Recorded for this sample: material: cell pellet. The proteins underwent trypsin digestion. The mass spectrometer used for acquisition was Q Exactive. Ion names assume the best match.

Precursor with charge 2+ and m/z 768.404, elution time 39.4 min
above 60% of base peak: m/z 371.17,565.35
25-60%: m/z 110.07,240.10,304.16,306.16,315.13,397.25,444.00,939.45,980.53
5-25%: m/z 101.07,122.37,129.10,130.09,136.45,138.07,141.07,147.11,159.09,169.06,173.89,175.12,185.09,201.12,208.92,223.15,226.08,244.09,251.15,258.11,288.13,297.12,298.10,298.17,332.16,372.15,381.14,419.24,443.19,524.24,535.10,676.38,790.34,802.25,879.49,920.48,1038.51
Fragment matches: y1 147.11, y3 397.25, y5 565.35, y7 879.49, y8 980.53, b3 315.13, b4 443.19, y1-H2O 129.10, y1-NH3 130.09, y6-NH3 676.38, b2-NH3 169.06, b3-H2O 297.12, b3-NH3 298.10, internal PAH 306.16, internal NEQ 372.15, internal PAHI 419.24, imm(Q) 101.07, imm(H) 110.07, imm(W) 159.09
Rank 1: ANEQITWQPAHIK (confident)
Molecular formula: C69H106N20O20
Intensity explained: 50%
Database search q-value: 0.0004
Source protein: Isoleucine--tRNA ligase (ileS, A0AAE6ITW3)
Neutral mass: 1534.793 Da